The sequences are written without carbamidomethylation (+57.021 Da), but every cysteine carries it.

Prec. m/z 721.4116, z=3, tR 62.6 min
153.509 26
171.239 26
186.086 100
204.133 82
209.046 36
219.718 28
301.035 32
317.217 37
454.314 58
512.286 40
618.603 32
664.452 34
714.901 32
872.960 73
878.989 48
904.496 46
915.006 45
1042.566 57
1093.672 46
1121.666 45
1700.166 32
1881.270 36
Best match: RLIAPLEGTAVHTSLQSALGK
Match confidence: 0.90
PTMs: none; Chemical formula: C95H164N28O29; Monoisotopic mass: 2161.2219 Da; Precursor mass error: -4.1 ppm; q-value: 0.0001; Precursor neutral mass: 2161.213 Da; Stretches of unproven order: R1-A4, P5-L6, E7-V11, T13-A18, G20-K21
Labelled peaks:
153.509 26 ?
171.239 26 ?
186.086 100 ?
204.133 82 y2
209.046 36 ?
219.718 28 ?
301.035 32 ?
317.217 37 y3
454.314 58 b4
512.286 40 y10-H2O^2
618.603 32 ?
664.452 34 b6
714.901 32 b14-H2O^2
872.960 73 ?
878.989 48 b17-H2O^2
904.496 46 y9
915.006 45 b18-NH3^2
1042.566 57 ?
1093.672 46 a11
1121.666 45 b11
1700.166 32 ?
1881.270 36 ?

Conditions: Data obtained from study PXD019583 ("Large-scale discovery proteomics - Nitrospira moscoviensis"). organism=Nitrospira moscoviensis. The sample was digested using trypsin. Source instrument: Q Exactive.